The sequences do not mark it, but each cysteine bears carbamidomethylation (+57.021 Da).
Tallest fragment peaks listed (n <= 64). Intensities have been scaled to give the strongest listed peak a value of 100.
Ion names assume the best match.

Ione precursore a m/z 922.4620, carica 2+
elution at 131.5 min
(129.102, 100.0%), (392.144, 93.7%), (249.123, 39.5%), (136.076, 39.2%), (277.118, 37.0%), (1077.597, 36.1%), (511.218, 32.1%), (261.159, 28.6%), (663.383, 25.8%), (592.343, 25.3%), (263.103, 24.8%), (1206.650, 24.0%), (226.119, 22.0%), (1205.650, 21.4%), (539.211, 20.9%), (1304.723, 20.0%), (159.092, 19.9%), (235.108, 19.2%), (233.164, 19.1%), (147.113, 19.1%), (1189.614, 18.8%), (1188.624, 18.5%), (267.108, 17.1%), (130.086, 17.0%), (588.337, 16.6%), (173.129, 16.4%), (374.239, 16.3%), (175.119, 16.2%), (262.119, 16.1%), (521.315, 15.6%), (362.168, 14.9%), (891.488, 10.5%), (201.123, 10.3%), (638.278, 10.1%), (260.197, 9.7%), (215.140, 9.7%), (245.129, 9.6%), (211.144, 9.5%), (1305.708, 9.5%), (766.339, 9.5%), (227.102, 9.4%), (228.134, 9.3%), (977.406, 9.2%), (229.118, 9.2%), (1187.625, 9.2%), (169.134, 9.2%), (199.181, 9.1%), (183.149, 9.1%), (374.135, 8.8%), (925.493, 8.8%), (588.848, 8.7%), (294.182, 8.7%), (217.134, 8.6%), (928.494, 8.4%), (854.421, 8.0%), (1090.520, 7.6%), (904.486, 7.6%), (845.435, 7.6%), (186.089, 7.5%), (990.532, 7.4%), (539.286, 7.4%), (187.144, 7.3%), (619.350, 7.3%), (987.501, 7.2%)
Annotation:
260.197	y2 +KI
374.239	y3 +N
521.315	y4 +F
592.343	y5 +A
663.383	y6 +A
891.488	y8 +DI
1077.597	y10 +SV
1205.650	y11 +Q
1304.723	y12 +V
277.118	b2 +FE
392.144	b3 +D
539.211	b4 +F
638.278	b5 +V
766.339	b6 +Q
1187.625	y11-18
1188.624	y11-17
374.135	b3-18
249.123	a2
511.218	a4
362.168	int. DFV
1206.650	y11+i
Assignment: FEDFVQSVDIAAFNKI at M+1
Assignment confidence: 90%
Monoisotopic mass: 1841.9200 Da; Explained intensity: 44%; Bond coverage: 11 of 15; Organism: Nematostella vectensis; Residues the ladder does not order: F1-E2, S7-V8, D9-I10, K15-I16

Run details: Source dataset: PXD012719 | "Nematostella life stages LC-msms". Biological source: Nematostella vectensis. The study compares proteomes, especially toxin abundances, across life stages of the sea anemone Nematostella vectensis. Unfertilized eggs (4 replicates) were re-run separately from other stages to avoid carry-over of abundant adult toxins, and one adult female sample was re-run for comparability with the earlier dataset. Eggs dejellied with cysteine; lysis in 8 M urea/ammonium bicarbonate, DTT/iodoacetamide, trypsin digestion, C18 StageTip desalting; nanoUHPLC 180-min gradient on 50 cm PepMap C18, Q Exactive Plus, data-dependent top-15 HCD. Digestion: trypsin. The fragmentation method was HCD.